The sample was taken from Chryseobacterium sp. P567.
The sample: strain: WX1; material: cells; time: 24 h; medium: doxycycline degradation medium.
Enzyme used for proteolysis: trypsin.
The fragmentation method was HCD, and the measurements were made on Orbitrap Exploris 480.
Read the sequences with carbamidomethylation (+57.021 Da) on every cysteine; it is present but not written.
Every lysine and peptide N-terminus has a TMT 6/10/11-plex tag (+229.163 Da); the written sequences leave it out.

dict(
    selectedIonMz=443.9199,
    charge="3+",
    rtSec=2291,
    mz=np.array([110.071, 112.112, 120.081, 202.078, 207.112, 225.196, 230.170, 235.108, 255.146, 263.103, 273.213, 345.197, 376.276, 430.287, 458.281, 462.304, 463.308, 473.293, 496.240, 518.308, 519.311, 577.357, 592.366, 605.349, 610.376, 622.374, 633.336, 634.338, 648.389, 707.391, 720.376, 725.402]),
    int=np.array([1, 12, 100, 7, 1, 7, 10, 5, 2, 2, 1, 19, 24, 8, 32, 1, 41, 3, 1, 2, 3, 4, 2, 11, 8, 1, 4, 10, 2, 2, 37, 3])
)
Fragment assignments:
m/z 376.28: y1
m/z 463.31: y2
m/z 610.38: y3
m/z 725.40: y4
m/z 345.20: b1
m/z 458.28: b2
m/z 605.35: b3
m/z 720.38: b4
m/z 592.37: y3-H2O
m/z 707.39: y4-H2O
m/z 430.29: a2
m/z 577.36: a3
m/z 207.11: int(FS-CO)
m/z 235.11: int(FS)
m/z 263.10: int(FD)
m/z 120.08: imm F
m/z 230.17: cleaved tag
Putative peptide: DLFDFSK (99%)
PTMs: only the fixed ones
Error: -0.2 ppm
Intensity explained: 84%
Backbone bonds with an ion: 6 of 6
Observed mass: 1328.738 Da